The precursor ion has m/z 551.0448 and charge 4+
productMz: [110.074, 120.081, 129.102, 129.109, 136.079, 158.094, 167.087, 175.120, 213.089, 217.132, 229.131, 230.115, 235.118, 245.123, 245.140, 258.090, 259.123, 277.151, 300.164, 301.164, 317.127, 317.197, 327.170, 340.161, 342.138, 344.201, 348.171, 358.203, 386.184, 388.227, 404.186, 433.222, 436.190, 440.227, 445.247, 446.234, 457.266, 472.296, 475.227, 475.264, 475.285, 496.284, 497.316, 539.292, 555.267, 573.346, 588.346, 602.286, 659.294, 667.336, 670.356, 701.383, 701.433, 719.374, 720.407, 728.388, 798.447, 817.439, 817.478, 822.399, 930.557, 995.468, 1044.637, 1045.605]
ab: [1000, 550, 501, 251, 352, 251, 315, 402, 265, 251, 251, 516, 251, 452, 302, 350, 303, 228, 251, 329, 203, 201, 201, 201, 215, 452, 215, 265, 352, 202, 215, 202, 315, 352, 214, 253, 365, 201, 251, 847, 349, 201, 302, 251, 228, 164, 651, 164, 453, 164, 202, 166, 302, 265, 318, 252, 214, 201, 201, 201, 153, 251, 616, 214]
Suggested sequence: IGM[+15.9949]KNPDPC[+57.0215]KPFVLISAAAR [90%]
Molecular formula: C97H161N27O27S2; Calculated mass: 2200.1497 Da; Precursor error: +0.2 ppm; Intensity explained: 32%; Backbone bonds with an ion: 7 of 19; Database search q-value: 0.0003; Species: Mus musculus; Precursor neutral mass: 2200.150 Da
Fragment matches: 120.08 F immonium | 158.09 y1-NH3 | 175.12 y1 | 229.13 y2-NH3 | 230.12 internal SAA | 300.16 y3-NH3 | 317.20 y3 | 344.20 internal PFV | 386.18 internal PC[+57.0215]K | 388.23 y4 | 472.30 internal KPFV | 475.26 y5 | 588.35 y6 | 701.43 y7 | 930.56 y9-NH3 | 1044.64 y10

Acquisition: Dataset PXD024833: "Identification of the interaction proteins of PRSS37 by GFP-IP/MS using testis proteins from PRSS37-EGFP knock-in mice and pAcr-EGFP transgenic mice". Sample source (organism): Mus musculus. The sample: material: testis; genotype: PRSS37-EGFP knock-in heterozygous; extract: anti-GFP immunoprecipitation. The sample was digested using trypsin. Analysis was carried out on TripleTOF 5600.